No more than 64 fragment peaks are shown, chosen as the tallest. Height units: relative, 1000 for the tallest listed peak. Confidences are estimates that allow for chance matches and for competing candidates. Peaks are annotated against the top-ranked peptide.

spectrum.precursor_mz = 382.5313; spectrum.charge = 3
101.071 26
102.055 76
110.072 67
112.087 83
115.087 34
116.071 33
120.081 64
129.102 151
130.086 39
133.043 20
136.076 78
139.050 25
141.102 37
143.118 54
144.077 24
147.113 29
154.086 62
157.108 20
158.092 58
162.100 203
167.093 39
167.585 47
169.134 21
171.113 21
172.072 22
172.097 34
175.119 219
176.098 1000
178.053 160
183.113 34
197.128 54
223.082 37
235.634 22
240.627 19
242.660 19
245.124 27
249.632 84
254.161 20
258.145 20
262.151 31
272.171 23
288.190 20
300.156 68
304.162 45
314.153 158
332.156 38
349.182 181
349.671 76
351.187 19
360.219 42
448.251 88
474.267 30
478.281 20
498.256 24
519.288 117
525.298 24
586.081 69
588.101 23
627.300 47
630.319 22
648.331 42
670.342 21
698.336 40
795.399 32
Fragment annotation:
102.055	immonium E
110.072	immonium H
112.087	immonium R-NH3
120.081	immonium F
143.118	internal-AV-CO
157.108	y1-H2O
158.092	y1-NH3
167.093	b2-H2O(2+)
167.585	b2-NH3(2+)
171.113	internal-AV
175.119	y1
176.098	b2(2+)
240.627	b3-H2O(2+)
245.124	y2-NH3
249.632	b3(2+)
258.145	internal-AVS
262.151	y2
300.156	internal-EAV
314.153	b4(2+)
332.156	y3-NH3
349.182	y3
349.671	b5(2+)
351.187	b2
448.251	y4
498.256	b3
519.288	y5
627.300	b4
630.319	y6-H2O
648.331	y6
670.342	a5
698.336	b5
795.399	y7
Putative IDs:
* (+57.02)-RHFEAVSSR, uncertain
* RH(+57.02)FEAVSSR, outside chance
The doubt is over which residue is modified.

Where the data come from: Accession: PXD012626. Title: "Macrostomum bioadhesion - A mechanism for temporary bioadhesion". The sample under study is from Macrostomum lignano. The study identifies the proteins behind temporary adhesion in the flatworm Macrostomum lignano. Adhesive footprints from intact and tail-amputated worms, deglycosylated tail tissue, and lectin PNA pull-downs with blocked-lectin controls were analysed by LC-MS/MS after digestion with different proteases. Sample conditions: strain: DV1; material: adhesive footprints. Protein cleavage by trypsin. Mass spectrometer: Q Exactive. Fragmentation method: HCD.